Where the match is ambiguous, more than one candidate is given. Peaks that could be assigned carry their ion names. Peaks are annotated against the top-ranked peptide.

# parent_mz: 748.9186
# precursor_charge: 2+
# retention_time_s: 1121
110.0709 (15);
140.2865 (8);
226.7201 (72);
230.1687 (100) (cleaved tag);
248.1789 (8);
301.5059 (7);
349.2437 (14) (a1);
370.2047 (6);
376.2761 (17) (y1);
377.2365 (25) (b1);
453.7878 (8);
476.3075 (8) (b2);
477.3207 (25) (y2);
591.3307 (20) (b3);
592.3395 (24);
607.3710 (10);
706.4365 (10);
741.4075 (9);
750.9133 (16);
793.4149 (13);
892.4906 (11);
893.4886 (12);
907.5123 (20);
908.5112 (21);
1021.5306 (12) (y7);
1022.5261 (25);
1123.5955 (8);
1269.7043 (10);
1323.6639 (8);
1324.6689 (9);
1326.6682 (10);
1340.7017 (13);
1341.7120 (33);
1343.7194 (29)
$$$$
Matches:
* [TMT6plex]-FVDSNVETK[TMT6plex], 99%
Modifications: a TMT 6/10/11-plex tag on the N-terminus and a TMT 6/10/11-plex tag on K9
Calculated mass: 1495.8288 Da
Precursor error: -4.1 ppm
Share of listed intensity explained: 35%
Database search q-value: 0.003
Neutral mass: 1495.823 Da

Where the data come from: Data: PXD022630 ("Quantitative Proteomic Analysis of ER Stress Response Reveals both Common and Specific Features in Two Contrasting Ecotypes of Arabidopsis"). Biological source: Arabidopsis thaliana. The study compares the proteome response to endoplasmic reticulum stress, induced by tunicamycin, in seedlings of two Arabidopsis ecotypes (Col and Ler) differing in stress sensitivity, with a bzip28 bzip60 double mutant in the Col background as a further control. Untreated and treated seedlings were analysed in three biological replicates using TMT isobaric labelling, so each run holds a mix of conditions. The sample: material: whole seedlings. Cleaved with trypsin. Mass spectrometer Q Exactive, fragmentation HCD.